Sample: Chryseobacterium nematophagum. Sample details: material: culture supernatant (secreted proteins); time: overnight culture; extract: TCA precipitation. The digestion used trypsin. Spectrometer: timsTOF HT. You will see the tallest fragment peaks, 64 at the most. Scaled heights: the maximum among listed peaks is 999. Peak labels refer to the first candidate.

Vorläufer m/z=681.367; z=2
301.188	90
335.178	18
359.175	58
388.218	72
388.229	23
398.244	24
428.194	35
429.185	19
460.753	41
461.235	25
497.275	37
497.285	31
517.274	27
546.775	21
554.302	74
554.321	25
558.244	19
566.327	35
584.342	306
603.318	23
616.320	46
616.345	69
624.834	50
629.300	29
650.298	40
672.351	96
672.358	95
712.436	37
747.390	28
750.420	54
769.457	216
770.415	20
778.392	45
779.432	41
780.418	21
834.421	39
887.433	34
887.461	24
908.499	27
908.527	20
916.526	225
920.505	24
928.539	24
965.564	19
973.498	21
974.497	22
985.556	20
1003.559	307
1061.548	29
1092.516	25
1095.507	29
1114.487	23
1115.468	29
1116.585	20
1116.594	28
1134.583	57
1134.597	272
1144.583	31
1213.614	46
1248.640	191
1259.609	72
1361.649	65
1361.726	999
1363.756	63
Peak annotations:
- 301.188: y(3)
- 359.175: b(3)
- 388.218: y(4)
- 428.194: b(4)-H2O
- 429.185: b(4)-NH3
- 566.327: y(6)-H2O
- 584.342: y(6)
- 650.298: b(6)
- 672.358: precursor-H2O^2
- 712.436: y(7)
- 769.457: y(8)
- 778.392: b(7)
- 916.526: y(9)
- 985.556: y(10)-H2O
- 1003.559: y(10)
- 1061.548: b(10)
- 1116.585: y(11)-H2O
- 1134.597: y(11)
- 1248.640: y(12)
- 1361.726: precursor
Possible identities:
1. LNMSFGKPVSPGK, probability 99%
Mods: none | Theoretical neutral mass: 1360.7173 Da | Bond coverage: 9 of 12 | Specificity: one end was not made by the enzyme